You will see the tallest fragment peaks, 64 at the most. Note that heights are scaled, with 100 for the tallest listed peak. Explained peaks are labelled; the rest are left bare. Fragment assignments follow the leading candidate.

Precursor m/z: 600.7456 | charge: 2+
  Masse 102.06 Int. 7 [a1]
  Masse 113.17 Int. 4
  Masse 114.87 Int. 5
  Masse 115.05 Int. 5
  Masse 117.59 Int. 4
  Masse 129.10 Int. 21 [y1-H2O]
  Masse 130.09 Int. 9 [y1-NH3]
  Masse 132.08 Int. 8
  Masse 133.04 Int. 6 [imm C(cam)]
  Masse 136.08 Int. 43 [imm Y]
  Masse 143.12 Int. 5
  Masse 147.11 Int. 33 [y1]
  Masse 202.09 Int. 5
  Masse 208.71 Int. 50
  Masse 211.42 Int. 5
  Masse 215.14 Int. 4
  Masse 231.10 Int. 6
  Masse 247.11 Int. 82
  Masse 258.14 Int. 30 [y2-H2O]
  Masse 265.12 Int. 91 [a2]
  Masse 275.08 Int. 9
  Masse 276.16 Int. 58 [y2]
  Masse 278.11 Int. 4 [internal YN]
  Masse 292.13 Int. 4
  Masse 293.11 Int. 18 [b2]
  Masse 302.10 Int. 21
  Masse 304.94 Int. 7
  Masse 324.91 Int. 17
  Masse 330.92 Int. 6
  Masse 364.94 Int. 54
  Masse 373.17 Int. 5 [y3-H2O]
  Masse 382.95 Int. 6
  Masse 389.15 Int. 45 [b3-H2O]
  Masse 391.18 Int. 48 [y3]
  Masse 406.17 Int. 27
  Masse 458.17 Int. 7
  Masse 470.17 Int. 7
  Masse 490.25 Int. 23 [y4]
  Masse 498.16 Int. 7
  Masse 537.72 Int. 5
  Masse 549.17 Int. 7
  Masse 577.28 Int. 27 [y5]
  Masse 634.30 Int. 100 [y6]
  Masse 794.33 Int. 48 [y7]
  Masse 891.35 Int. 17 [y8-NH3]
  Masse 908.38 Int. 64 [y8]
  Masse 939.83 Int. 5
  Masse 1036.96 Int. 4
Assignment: EYNC[Carbamidomethyl]GSVDEK
Probability: 0.99
PTMs: carbamidomethylation on C4
Calculated monoisotopic mass: 1199.4765 Da
Error: +0.1 ppm
Explained intensity: 65%
Bond coverage: 8 of 9

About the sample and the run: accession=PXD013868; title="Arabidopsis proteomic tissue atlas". Sample from Arabidopsis thaliana. Recorded for this sample: strain: Columbia-0; genotype: wild type. Cleavage enzyme: trypsin. The peptide ions were fragmented by HCD; the mass spectrometer was Q Exactive HF.